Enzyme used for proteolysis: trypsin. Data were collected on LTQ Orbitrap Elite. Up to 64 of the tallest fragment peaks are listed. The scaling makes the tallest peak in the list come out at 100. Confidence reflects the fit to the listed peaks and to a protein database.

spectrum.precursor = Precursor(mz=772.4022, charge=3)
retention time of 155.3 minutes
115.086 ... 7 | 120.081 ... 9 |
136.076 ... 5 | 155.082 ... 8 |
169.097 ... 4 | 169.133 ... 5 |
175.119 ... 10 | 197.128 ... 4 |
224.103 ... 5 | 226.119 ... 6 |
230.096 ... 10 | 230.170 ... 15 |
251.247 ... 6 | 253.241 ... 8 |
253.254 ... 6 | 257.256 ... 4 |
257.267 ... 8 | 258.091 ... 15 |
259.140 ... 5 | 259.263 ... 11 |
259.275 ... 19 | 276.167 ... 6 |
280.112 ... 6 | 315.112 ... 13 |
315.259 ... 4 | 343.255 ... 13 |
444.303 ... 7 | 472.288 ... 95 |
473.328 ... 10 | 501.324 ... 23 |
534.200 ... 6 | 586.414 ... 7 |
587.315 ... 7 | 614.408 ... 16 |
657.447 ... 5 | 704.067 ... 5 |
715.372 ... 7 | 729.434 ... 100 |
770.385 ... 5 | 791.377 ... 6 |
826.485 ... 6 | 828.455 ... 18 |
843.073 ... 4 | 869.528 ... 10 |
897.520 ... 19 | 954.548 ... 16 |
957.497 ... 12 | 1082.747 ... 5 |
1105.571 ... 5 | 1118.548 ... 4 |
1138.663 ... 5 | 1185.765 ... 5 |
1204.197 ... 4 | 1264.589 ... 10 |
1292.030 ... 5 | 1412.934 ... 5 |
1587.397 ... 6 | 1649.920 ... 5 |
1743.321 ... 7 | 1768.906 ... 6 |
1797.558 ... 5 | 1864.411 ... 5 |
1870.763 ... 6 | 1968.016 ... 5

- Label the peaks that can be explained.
  175.12 y1, 276.17 y2, 472.29 y4, 587.32 y5, 715.37 y6, 828.46 y7, 957.50 y8, 1264.59 y10, 343.26 b1, 444.30 b2, 501.32 b3, 614.41 b4, 729.43 b5, 826.49 b6, 897.52 b7, 954.55 b8, 259.14 y2-NH3, 315.26 a1, 473.33 a3, 586.41 a4, 869.53 a7, 155.08 internal GP, 169.10 internal PA, 169.13 internal PV-CO, 197.13 internal PV, 226.12 internal PAG, 230.10 internal PC(cam)-CO, 258.09 internal PC(cam), 315.11 internal GPC(cam), 534.20 internal PC(cam)FE, 120.08 imm(F), 230.17 tag ion

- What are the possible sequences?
  (tmt)-ITGLDPAGPC(cam)FELQDPVTR - 99%